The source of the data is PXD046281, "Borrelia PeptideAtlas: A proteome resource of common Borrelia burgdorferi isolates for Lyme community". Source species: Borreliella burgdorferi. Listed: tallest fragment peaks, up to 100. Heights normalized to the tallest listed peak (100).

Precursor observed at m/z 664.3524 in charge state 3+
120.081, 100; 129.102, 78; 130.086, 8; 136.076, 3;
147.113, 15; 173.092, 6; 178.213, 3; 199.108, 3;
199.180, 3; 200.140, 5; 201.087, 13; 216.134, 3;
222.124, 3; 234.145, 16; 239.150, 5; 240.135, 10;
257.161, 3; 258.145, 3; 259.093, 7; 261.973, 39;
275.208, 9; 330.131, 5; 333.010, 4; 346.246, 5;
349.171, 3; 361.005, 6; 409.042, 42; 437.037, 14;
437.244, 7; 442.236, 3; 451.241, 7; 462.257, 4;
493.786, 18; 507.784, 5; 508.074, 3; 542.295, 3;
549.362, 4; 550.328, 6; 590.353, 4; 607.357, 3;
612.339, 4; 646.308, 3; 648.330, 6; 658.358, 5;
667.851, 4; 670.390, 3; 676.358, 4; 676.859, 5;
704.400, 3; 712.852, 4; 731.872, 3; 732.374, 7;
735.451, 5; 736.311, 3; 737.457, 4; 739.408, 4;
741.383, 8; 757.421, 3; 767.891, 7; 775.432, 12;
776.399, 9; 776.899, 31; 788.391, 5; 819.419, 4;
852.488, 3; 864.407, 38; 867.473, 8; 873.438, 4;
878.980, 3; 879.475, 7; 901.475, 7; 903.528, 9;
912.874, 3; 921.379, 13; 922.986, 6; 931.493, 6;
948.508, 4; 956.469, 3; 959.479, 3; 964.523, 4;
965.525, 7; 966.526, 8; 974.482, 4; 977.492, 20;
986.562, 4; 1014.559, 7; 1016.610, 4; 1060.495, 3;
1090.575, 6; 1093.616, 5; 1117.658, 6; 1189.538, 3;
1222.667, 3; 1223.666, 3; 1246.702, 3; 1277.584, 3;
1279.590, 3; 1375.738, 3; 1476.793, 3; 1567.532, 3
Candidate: unassigned
Neutral mass: 1990.035 Da